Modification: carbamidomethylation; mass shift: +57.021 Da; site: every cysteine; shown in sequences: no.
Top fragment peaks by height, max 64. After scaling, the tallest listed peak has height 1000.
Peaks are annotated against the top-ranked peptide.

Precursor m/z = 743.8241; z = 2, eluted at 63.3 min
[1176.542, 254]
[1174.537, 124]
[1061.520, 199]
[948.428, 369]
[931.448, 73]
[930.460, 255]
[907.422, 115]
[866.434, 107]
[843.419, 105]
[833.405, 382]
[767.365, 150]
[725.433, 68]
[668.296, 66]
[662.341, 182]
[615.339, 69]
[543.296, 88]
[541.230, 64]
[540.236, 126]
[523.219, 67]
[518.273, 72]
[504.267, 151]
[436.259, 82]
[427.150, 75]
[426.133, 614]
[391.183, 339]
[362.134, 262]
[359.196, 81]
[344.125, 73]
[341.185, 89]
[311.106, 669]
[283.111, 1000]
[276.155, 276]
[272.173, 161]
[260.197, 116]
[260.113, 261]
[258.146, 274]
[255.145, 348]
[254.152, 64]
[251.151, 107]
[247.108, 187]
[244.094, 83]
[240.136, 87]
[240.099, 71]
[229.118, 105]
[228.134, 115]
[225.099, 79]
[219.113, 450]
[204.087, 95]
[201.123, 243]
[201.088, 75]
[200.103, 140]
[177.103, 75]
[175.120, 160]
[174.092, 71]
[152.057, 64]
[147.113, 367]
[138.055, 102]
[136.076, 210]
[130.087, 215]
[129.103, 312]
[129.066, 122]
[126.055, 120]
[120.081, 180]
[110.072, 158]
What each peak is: 147.113 is y1 +K, 276.155 is y2 +E, 391.183 is y3 +D, 504.267 is y4 +I, 662.341 is y6 +GT, 833.405 is y8 +GN, 948.428 is y9 +D, 1061.520 is y10 +I, 1176.542 is y11 +D, 311.106 is b2 +M[+15.9949]Y, 426.133 is b3 +D, 129.103 is y1-H2O, 130.087 is y1-NH3, 258.146 is y2-H2O, 247.108 is b2-CH4SO, 362.134 is b3-CH4SO, 283.111 is a2, 201.123 is internal DI-CO, 229.118 is internal DI, 136.076 is immonium Y
Call: M[+15.9949]YDIDGNGTIDEK, high
Formula: C61H95N15O26S
Calculated monoisotopic mass: 1485.6293 Da
Matched intensity: 56%
Cleavages seen: 9 of 12
From protein: Neuronal calcium sensor 2 (ncs-2, P36609)
Residues: 109-121
Organism: Caenorhabditis elegans
Order not shown by the fragments: M1-Y2, G6-N7, G8-T9

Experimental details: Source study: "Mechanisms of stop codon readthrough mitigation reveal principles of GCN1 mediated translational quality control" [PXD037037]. Species in the dataset: Caenorhabditis elegans and Homo sapiens. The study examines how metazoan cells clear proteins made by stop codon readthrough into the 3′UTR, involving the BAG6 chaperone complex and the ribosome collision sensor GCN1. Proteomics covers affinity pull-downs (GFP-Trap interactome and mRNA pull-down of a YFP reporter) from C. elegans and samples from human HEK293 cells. Protein digestion was performed with trypsin. The instrument in this experiment was Q Exactive HF; ions were fragmented by HCD.